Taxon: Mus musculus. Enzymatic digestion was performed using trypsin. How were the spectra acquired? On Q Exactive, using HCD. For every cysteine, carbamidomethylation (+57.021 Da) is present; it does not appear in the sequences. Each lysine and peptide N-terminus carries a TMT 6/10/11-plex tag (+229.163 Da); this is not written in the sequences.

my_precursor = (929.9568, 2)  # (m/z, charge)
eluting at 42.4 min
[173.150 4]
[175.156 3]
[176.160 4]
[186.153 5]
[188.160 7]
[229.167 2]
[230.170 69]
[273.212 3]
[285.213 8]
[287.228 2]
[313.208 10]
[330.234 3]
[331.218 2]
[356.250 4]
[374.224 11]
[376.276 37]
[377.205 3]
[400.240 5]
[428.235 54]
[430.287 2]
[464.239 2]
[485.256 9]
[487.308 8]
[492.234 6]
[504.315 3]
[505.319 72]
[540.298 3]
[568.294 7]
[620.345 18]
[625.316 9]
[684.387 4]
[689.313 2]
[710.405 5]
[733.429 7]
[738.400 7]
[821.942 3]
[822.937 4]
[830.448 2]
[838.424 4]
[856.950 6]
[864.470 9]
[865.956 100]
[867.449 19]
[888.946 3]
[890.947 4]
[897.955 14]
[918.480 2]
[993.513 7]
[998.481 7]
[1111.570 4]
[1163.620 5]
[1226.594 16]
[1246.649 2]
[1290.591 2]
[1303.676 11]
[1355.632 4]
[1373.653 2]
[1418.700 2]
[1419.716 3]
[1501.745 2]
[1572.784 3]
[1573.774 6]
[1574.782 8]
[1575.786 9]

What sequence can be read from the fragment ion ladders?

The neutral mass is 1857.899 Da for the 2+ precursor at m/z 929.9568.

y ions in order from the C-terminus, measured from water plus a proton (19.018):
y1 376.276: +357.258 = K(+229.16)
y2 505.319: +129.043 = E
y3 620.345: +115.026 = D
y4 733.429: +113.084 = L/I
y5 864.470: +131.041 = M
y6 993.513: +129.043 = E
y8 1163.620: +170.107 = possibly A + V, or G + L/I
Subtract the last y ion from the whole peptide (MH+): 695.29 = an unread stretch

From the N-terminus, the b series, with one proton (1.007) as its origin:
b1 377.205: +376.198 = M(+15.99) with the terminal +229.16
b2 492.234: +115.029 = D

b 492.234 plus y 1163.620 differs from the neutral mass plus two protons by 204.06 = possibly G + M(+15.99)

These singly charged ions give only part of the sequence: M[Oxidation]D{204.06}{170.107}EMLDEK. I and L are not distinguished.

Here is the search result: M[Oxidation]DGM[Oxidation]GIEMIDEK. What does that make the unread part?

204.06 Da is GM[Oxidation], whose residues add up to 204.057.
170.107 Da is GI, whose residues add up to 170.106.
Peptide mass: 1857.893 Da (calculated).

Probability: 99%
Peaks accounted for: 376.276 is y1, 505.319 is y2, 620.345 is y3, 733.429 is y4, 864.470 is y5, 993.513 is y6, 1163.620 is y8, 377.205 is b1, 492.234 is b2, 487.308 is y2-H2O, 1246.649 is y9-CH4SO, 1303.676 is y10-CH4SO, 1418.700 is y11-CH4SO, 428.235 is b2-CH4SO, 485.256 is b3-CH4SO, 689.313 is b5-CH4SO, 1290.591 is b10-CH4SO, 464.239 is a2, 897.955 is parent-CH4SO++, 230.170 is cleaved tag